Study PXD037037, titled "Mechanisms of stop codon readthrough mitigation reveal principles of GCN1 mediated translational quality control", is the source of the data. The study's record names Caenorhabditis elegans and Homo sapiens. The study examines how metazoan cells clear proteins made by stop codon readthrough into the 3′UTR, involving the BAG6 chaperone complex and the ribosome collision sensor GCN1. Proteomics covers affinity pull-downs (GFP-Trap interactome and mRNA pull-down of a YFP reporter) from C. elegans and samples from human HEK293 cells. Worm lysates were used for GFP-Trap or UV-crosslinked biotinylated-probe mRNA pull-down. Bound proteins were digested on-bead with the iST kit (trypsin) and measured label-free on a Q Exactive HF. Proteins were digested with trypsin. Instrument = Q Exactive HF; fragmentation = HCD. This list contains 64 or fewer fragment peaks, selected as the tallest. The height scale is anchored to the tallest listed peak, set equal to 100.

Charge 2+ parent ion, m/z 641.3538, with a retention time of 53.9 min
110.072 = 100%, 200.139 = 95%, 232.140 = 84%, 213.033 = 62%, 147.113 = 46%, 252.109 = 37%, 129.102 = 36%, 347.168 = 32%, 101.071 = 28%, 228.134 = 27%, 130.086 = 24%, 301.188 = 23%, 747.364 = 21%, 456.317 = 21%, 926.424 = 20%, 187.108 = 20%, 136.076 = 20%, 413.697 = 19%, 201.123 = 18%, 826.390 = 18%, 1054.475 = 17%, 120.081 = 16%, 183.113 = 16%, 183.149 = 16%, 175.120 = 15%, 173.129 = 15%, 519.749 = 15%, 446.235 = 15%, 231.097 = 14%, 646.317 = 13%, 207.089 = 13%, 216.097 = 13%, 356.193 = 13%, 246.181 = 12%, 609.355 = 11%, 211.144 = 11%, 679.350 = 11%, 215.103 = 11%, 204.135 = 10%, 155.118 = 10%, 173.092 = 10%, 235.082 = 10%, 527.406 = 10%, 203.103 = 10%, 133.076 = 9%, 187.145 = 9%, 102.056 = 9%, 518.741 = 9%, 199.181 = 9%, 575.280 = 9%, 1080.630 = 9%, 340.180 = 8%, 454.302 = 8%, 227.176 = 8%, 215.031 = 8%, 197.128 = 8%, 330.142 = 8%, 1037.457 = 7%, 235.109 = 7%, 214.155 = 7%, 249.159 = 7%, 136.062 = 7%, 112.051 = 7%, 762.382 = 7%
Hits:
- HNLNTVM(+15.99)PLVK	near certain
Modifications: oxidation on M7
Chemical formula: C56H96N16O16S
Error: +1.5 ppm
Explained intensity: 29%
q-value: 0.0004
Source protein: Delta(5) fatty acid desaturase fat-4 (fat-4, G5EG11)
Location: 396-406
Protein's organism: Caenorhabditis elegans
Neutral mass: 1280.693 Da
Peak annotations:
110.072 H immonium
129.102 y1-H2O
130.086 y1-NH3
147.113 y1
235.082 b2-NH3
246.181 y2
252.109 b2
340.180 b6(2+)
413.697 b7(2+)
456.317 y4
609.355 parent-CH4SO(2+)
679.350 b6
826.390 b7